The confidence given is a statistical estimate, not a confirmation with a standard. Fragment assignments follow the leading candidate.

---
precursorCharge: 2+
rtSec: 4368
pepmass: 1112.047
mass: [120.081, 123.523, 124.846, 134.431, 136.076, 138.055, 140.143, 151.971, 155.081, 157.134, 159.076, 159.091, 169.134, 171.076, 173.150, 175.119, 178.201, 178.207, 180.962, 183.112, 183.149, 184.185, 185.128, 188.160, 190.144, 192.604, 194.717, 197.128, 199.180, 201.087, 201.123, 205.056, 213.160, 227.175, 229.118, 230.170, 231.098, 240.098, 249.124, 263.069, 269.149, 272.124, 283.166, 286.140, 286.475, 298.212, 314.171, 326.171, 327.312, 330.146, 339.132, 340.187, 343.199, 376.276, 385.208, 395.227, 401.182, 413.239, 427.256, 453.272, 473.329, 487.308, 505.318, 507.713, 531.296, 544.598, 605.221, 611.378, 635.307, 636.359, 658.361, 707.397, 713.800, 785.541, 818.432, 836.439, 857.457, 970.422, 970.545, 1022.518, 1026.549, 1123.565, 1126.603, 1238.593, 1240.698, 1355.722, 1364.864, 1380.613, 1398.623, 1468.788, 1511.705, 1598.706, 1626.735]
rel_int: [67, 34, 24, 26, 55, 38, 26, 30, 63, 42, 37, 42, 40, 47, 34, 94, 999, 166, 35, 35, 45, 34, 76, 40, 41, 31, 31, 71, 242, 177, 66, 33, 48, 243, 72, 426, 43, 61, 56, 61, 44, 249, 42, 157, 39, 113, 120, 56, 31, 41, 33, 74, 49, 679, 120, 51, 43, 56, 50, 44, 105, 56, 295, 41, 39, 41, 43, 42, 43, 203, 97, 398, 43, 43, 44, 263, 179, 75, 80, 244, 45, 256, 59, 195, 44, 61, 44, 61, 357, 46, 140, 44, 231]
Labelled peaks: 376.276 is y1; 230.170 is whole tag; 707.397 is y4; 1398.623 is y9; 505.318 is y2; 836.439 is y5; 1123.565 is y7; 272.124 is internal AEA; 1022.518 is y6; 227.175 is b2; 199.180 is a2; 1626.735 is y11; 636.359 is y3; 1238.593 is y8; 201.087 is internal AE; 286.140 is internal AVD; 1511.705 is y10; 314.171 is internal LAE; 385.208 is internal LAEA; 298.212 is b3; 185.128 is internal LA; 229.118 is internal DL; 201.123 is internal DL-CO; 1380.613 is y9-H2O; 487.308 is y2-H2O; 427.256 is b4; 818.432 is y5-H2O; 159.091 is W immonium; 157.134 is internal LA-CO
Suggested sequence: LLAEAVDLC[Carbamidomethyl]DTWEAMEK[TMT6plex]
Posterior probability: 99%
Elemental formula: C94[13C]4H156N21[15N]O32S2 | Intensity explained: 57% | Bonds covered: 14 of 16 | Source protein: 3-alpha-hydroxysteroid dehydrogenase type 1 (Akr1c14, Q91WT7) | Residues: 137-153 | Stretches of unproven order: A5-V6

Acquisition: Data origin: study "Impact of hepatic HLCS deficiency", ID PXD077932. The origin of the sample is Mus musculus. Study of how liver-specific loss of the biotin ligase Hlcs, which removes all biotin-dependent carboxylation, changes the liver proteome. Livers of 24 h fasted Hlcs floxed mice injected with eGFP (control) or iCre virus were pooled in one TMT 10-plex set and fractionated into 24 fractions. Digestion was done with trypsin. Fragmentation by HCD; spectra measured on Orbitrap Fusion Lumos.